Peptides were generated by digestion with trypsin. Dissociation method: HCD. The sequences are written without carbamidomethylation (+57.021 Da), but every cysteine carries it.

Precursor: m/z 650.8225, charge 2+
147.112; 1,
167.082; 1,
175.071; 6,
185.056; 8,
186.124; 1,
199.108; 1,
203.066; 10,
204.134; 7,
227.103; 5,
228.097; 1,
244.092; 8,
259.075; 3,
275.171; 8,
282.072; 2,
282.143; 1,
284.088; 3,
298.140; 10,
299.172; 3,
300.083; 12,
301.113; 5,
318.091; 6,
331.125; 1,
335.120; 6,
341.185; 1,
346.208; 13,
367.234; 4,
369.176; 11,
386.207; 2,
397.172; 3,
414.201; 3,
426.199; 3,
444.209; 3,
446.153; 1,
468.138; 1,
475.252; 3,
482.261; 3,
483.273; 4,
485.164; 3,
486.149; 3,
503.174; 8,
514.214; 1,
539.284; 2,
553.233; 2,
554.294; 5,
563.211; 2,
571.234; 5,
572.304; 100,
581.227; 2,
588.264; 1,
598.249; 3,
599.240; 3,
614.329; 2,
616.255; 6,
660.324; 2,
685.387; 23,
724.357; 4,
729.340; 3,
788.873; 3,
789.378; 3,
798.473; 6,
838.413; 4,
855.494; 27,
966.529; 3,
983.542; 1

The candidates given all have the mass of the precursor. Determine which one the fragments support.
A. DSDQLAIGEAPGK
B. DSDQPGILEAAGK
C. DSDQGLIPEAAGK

It's C: DSDQGLIPEAAGK. Count the b and y ions that match: 7 for A, 10 for B and 16 for C.

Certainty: 0.99
Peak labels: 572.304: y6; 855.494: y9; 685.387: y7; 346.208: y4; 300.083: b3-18; 369.176: internal PEAA; 203.066: b2; 298.140: internal PEA; 275.171: y3; 503.174: b5; 244.092: internal DQ; 185.056: b2-18; 204.134: y2; 175.071: a2; 798.473: y8; 616.255: b6; 318.091: b3; 554.294: y6-18; 227.103: internal PE; 301.113: internal DQG; 483.273: y10-18^2; 486.149: b5-17; 485.164: b5-18; 475.252: y5; 598.249: b6-18; 426.199: internal PEAAG; 966.529: y10-17; 299.172: internal QGL; 729.340: b7; 414.201: internal DQGL; 147.112: y1; 331.125: internal SDQ; 588.264: a6; 199.108: internal PE-28; 983.542: y10; 186.124: y2-18; 446.153: b4